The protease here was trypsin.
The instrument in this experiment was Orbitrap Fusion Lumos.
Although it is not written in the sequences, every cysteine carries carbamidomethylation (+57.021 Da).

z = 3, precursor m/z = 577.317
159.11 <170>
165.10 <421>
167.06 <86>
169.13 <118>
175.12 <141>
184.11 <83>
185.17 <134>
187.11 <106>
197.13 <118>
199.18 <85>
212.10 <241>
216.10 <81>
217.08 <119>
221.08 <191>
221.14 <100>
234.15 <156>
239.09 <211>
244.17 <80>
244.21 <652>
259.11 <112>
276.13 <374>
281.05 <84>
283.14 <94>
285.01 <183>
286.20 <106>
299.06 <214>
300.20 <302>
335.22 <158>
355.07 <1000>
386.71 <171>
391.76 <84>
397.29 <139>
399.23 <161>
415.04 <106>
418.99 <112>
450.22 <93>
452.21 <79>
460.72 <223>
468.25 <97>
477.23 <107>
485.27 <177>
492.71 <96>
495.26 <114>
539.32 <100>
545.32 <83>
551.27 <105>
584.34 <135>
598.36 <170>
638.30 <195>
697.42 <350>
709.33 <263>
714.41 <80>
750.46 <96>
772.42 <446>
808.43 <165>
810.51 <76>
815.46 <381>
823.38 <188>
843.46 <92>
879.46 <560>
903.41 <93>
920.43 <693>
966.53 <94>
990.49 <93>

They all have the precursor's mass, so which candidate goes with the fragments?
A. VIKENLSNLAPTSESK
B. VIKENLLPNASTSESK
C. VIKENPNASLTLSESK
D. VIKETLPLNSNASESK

B - VIKENLLPNASTSESK.

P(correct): 0.99
Matched peaks:
| m/z | ion |
|---|---|
| 234.15 | y2 +SK |
| 450.22 | y4 +SE |
| 551.27 | y5 +T |
| 276.13 | y5(2+) |
| 638.30 | y6 +S |
| 709.33 | y7 +A |
| 823.38 | y8 +N |
| 920.43 | y9 +P |
| 460.72 | y9(2+) |
| 584.34 | b5 |
| 697.42 | b6 +L |
| 810.51 | b7 +L |
| 903.41 | y9-NH3 |
| 452.21 | y9-NH3(2+) |
| 185.17 | a2 |
| 283.14 | int. PNA |
| 485.27 | int. IKEN |